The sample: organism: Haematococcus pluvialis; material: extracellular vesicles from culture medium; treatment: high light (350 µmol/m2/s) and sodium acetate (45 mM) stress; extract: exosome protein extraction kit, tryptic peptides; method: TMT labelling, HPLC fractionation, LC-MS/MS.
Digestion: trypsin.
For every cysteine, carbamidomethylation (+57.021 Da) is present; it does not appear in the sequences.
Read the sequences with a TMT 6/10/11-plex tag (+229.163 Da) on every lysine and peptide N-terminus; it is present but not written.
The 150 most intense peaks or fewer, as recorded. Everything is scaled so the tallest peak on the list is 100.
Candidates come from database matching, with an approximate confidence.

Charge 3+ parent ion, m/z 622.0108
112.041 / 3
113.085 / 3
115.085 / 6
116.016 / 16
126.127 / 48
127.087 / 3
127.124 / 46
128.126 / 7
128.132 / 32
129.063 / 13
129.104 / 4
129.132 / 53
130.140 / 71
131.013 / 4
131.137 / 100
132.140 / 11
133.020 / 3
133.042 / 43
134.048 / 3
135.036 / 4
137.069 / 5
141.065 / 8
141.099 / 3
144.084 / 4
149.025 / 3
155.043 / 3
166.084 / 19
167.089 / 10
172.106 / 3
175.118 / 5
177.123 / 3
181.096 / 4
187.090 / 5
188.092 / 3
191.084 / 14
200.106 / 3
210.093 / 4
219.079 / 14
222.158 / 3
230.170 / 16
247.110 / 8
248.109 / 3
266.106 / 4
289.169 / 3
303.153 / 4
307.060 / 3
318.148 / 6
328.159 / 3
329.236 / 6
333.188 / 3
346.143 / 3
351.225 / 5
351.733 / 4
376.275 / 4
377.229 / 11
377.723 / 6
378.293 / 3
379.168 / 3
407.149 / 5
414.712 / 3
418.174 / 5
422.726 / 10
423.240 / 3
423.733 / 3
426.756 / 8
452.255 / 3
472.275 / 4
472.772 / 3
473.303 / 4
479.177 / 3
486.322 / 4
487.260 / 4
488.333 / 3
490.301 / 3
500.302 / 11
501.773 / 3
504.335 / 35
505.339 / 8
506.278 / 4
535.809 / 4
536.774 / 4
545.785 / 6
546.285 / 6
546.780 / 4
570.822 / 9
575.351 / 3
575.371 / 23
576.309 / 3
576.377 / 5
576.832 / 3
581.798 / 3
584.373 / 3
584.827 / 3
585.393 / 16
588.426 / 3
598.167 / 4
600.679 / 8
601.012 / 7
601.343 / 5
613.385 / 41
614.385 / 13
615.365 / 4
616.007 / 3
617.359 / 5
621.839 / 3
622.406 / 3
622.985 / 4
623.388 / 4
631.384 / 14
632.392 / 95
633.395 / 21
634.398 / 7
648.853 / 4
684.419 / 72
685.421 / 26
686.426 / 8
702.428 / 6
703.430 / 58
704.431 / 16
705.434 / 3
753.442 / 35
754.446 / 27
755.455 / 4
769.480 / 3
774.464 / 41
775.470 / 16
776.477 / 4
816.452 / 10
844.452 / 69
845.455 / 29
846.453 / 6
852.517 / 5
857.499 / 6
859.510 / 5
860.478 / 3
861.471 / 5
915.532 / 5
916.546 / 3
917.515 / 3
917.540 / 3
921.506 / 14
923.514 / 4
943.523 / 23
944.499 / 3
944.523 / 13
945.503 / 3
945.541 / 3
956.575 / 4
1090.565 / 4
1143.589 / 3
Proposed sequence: VNGLACVM(+15.99)AAGAQK
Estimated confidence: 0.99
Lower-ranked matches: nothing close
Mods: oxidation on M8 | Bond coverage: 12 of 13 | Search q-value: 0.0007 | Source protein: Glycine cleavage system P protein (HaLaN_19297, A0A699ZT26) | Measured neutral mass: 1863.011 Da | Stretches of unproven order: N2-G3
Peak identities: y1 (376.275) | y2 (504.335) | y3 (575.371) | y4 (632.392) | y5 (703.430) | y6 (774.464) | y7 (921.506) | b1 (329.236) | b3 (500.302) | b4 (613.385) | b5 (684.419) | b6 (844.452) | b7 (943.523) | b8 (1090.565) | y2-H2O (486.322) | y4-H2O (614.385) | y4-NH3 (615.365) | y7-CH4SO (857.499) | y8-CH4SO (956.575) | b9-H2O (1143.589) | a4 (585.393) | a7 (915.532) | precursor-CH4SO^3 (600.679) | precursor-H2O^3 (616.007) | M(+15.99)A-CO internal (191.084) | M(+15.99)A internal (219.079) | VM(+15.99) internal (247.110) | VM(+15.99)A internal (318.148) | AGAQ internal (328.159) | immonium C(cam) (133.042) | intact tag (230.170) | reporter (126.127) | reporter (127.124) | reporter (128.126) | reporter (128.132) | reporter (129.132) | reporter (130.140) | reporter (131.137) | reporter isotope (132.140) | y2 isotope (505.339) | y3 isotope (576.377) | precursor-CH4SO^3 isotope (601.012) | precursor-CH4SO^3 2nd isotope (601.343) | y4 isotope (633.395) | y4 2nd isotope (634.398) | b5 isotope (685.421) | b5 2nd isotope (686.426) | y5 isotope (704.431) | y5 2nd isotope (705.434) | y6 isotope (775.470) | y6 2nd isotope (776.477) | b6 isotope (845.455) | b6 2nd isotope (846.453) | b7 isotope (944.523)